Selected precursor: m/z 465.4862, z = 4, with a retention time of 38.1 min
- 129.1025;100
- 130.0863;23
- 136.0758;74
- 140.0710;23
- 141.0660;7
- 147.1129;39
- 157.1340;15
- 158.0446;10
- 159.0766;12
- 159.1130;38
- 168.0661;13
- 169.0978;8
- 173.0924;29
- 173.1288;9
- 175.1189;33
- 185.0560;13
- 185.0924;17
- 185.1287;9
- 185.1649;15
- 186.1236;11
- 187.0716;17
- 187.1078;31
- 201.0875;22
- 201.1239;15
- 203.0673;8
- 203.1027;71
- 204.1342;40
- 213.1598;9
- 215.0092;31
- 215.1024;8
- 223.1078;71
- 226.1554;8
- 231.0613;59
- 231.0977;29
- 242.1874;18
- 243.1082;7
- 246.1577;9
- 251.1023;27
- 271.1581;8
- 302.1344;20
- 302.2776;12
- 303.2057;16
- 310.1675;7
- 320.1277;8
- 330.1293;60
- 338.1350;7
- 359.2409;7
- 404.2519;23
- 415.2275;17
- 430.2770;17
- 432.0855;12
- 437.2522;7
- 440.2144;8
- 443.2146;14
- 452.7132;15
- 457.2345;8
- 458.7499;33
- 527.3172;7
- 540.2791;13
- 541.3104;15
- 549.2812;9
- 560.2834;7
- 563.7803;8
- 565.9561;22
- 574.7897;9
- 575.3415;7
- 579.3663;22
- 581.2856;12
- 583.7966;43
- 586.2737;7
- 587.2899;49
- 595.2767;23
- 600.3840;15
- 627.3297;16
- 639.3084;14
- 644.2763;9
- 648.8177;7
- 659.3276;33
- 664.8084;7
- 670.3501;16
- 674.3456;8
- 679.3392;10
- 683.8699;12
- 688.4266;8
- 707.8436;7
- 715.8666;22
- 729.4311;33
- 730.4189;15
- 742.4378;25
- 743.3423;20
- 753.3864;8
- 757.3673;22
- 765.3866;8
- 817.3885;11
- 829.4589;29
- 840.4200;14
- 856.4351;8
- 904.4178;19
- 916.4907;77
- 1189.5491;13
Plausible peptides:
1. VN(deam)DVLKGEVSM(ox)EHTVGK (98%)
Modified residues: deamidation on N2 and oxidation on M11 | Molecular formula: C78H131N21O29S | Monoisotopic mass: 1857.9142 Da | Precursor mass error: +0.8 ppm | Share of listed intensity explained: 33% | Backbone bonds with an ion: 15 of 16 | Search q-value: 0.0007 | From protein: Voltage dependent anion channel (VDAC, D8LG27) | Protein positions: 144-160 | Taxon: Ectocarpus siliculosus | Order not fixed by the main ion series: G7-E8
Ions assigned: 147.1129 -> y(1) +K; 204.1342 -> y(2) +G; 303.2057 -> y(3) +V; 404.2519 -> y(4) +T; 541.3104 -> y(5) +H; 271.1581 -> y(5)^2+; 670.3501 -> y(6) +E; 817.3885 -> y(7) +M(ox); 904.4178 -> y(8) +S; 452.7132 -> y(8)^2+; 1189.5491 -> y(11) +GEV; 595.2767 -> y(11)^2+; 659.3276 -> y(12)^2+ +K; 715.8666 -> y(13)^2+ +L; 587.2899 -> y(16)^3+ +N(deam)DV; 215.1024 -> b(2) +VN(deam); 330.1293 -> b(3) +D; 856.4351 -> b(8); 129.1025 -> y(1)-H2O; 130.0863 -> y(1)-NH3; 186.1236 -> y(2)-H2O; 753.3864 -> y(7)-CH4SO; 840.4200 -> y(8)-CH4SO; 586.2737 -> y(11)-H2O^2+; 627.3297 -> y(12)-CH4SO^2+; 683.8699 -> y(13)-CH4SO^2+; 187.1078 -> a(2); 302.1344 -> a(3); 443.2146 -> internal-N(deam)DVL

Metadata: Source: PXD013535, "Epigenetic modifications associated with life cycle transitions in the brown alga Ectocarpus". The sample is from Ectocarpus siliculosus. The sample: strain: Ec32; material: histones from isolated nuclei; extract: acid-extracted histones, SDS-PAGE gel band, protease digest. Digestion protease: trypsin. Instrument: Q Exactive HF-X, HCD.